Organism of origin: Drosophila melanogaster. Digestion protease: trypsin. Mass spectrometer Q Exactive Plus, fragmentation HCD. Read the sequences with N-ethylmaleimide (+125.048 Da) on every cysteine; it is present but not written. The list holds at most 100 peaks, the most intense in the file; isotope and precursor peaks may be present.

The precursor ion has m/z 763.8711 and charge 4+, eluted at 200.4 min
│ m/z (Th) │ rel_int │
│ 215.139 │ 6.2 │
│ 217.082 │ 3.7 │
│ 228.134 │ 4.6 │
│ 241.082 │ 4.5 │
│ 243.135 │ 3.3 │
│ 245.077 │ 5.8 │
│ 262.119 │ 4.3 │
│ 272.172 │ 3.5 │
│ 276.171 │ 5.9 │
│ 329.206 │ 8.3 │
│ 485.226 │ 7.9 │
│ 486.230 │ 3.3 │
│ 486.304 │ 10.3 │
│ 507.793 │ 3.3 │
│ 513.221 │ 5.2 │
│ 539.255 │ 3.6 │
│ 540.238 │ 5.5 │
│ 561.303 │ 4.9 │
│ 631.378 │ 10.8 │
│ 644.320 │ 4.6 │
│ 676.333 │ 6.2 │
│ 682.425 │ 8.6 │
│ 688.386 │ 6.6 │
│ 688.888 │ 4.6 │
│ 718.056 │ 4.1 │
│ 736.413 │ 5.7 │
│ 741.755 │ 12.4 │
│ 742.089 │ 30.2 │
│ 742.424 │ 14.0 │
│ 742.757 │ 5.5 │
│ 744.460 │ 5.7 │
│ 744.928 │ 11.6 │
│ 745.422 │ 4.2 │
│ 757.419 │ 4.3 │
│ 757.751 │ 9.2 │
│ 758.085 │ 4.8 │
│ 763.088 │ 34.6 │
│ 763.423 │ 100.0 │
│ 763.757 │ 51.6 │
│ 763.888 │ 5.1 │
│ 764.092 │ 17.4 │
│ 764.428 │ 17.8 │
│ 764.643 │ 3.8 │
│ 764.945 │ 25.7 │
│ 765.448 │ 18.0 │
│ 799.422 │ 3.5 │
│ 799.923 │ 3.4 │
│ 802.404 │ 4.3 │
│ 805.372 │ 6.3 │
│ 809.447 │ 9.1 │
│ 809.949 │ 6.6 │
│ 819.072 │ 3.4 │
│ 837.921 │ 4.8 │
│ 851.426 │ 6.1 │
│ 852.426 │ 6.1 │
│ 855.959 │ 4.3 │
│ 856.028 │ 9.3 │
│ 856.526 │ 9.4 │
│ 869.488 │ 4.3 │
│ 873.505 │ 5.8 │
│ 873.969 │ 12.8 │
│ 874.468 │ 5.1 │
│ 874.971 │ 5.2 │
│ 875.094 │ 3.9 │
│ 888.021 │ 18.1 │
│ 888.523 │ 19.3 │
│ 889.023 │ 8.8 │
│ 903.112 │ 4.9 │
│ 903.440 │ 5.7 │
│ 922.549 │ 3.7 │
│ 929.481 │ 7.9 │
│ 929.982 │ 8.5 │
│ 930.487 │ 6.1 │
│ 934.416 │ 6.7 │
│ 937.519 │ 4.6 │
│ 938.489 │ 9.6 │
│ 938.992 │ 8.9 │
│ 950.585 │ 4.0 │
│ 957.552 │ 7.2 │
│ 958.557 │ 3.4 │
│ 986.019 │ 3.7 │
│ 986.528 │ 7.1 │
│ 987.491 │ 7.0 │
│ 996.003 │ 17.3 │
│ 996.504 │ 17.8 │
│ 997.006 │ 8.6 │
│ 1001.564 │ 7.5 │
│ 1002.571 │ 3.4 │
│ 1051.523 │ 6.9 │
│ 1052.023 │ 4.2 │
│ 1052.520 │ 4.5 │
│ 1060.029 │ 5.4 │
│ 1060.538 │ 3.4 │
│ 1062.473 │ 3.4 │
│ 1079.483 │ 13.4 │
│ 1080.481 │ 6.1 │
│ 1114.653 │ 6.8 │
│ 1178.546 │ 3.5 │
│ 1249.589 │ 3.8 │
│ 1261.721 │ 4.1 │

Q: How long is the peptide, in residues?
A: Number of residues: 26.

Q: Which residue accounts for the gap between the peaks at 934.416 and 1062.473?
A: The step is 128.057; glutamine (Q) has residue mass 128.059 and matches it.

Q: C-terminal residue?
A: Lysine (K).

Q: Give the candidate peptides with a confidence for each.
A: {"FKEGVDEEQDEEELNFLQELGGEIKK": "99%"}

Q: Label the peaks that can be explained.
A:
- 228.134: LGG internal
- 276.171: b(2)
- 561.303: b(5)
- 631.378: y(6)
- 676.333: b(6)
- 688.386: y(12)++
- 688.888: y(12)++ M+1
- 736.413: y(13)-NH3++
- 744.460: y(7)
- 744.928: y(13)++
- 805.372: b(7)
- 809.447: y(14)++
- 809.949: y(14)++ M+1
- 873.505: y(8)
- 873.969: y(15)++
- 874.468: y(15)++ M+1
- 874.971: y(15)++ M+2
- 929.481: y(16)-H2O++
- 929.982: y(16)-H2O++ M+1
- 930.487: y(16)-H2O++ M+2
- 934.416: b(8)
- 938.489: y(16)++
- 938.992: y(16)++ M+1
- 987.491: y(17)-NH3++
- 996.003: y(17)++
- 996.504: y(17)++ M+1
- 997.006: y(17)++ M+2
- 1001.564: y(9)
- 1002.571: y(9) M+1
- 1051.523: y(18)-NH3++
- 1052.023: y(18)-NH3++ M+1
- 1052.520: y(18)-NH3++ M+2
- 1060.029: y(18)++
- 1060.538: y(18)++ M+1
- 1062.473: b(9)
- 1114.653: y(10)
- 1261.721: y(11)

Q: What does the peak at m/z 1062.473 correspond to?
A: At m/z 1062.473 the ion is b(9), which denotes the first 9 residues (FKEGVDEEQ), charge 1+.